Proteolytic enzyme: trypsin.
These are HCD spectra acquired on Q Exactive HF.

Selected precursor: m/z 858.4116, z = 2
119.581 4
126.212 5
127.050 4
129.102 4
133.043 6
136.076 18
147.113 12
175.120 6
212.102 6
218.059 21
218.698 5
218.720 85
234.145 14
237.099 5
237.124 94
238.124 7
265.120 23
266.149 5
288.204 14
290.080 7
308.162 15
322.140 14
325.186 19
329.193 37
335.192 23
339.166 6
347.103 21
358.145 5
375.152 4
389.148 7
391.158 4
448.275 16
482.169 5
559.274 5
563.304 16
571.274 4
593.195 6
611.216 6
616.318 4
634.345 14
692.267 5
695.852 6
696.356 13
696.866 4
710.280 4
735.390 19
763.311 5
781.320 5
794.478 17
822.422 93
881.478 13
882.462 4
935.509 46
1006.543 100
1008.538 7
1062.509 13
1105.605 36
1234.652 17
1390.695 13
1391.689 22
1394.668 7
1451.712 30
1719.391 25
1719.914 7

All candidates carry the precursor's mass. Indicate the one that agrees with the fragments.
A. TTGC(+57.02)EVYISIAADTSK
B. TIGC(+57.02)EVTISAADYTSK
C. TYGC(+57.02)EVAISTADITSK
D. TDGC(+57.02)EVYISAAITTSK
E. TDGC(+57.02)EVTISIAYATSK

Choice C (TYGC(+57.02)EVAISTADITSK). Ion types: b and y; matched: 3 for A, 3 for B, 20 for C, 3 for D and 3 for E.

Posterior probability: 0.99
Fragment matches:
147.113,y1
234.145,y2
335.192,y3
448.275,y4
563.304,y5
634.345,y6
735.390,y7
822.422,y8
935.509,y9
1006.543,y10
1105.605,y11
1234.652,y12
1394.668,y13
1451.712,y14
265.120,b2
322.140,b3
482.169,b4
611.216,b5
710.280,b6
781.320,b7
129.102,y1-H2O
593.195,b5-H2O
692.267,b6-H2O
763.311,b7-H2O
237.124,a2
218.059,internal GC(+57.02)
290.080,internal C(+57.02)E
347.103,internal GC(+57.02)E
375.152,internal STAD
389.148,internal C(+57.02)EV
133.043,immonium C(cam)
136.076,immonium Y